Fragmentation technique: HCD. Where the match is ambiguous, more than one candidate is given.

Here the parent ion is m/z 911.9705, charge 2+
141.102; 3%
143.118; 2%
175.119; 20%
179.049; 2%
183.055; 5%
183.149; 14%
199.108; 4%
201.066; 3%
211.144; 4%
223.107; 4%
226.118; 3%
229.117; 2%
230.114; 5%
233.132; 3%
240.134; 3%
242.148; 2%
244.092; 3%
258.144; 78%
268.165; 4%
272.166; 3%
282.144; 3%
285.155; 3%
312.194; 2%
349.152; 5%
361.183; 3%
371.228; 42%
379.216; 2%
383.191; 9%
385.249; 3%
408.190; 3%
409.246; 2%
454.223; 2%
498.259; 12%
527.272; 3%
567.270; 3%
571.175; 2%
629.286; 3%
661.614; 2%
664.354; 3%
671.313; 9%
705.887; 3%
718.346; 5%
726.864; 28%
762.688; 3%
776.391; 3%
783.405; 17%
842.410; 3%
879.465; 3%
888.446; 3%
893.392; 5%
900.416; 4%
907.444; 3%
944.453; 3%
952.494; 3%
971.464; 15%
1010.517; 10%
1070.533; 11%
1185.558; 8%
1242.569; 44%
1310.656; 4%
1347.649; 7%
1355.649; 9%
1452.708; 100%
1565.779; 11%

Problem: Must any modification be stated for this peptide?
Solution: Yes, record acetylation on the N-terminus.

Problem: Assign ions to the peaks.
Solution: y1 +R (175.119), y3 +AD (361.183), y5 +YF (671.313), y7 +TQ (900.416), y8 +A (971.464), y9 +V (1070.533), y10 +D (1185.558), y11 +G (1242.569), y12 +I (1355.649), y13 +P (1452.708), y13(2+) (726.864), y14 +L (1565.779), y14(2+) (783.405), b2 +(ac)-SK (258.144), b3 +L (371.228), y13-NH3(2+) (718.346), b2-H2O (240.134), internal-LP-CO (183.149), internal-LP (211.144), internal-TQ (230.114), internal-PIG (268.165), internal-PIGD (383.191)

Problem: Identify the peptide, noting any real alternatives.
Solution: (ac)-SKLPIGDVATQYFADR [98%]

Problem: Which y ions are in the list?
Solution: y1, y3, y5, y7, y8, y9, y10, y11, y12, y13 and y14.

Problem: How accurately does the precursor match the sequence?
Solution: Calculated m/z 911.9703 implies an error of +0.2 ppm.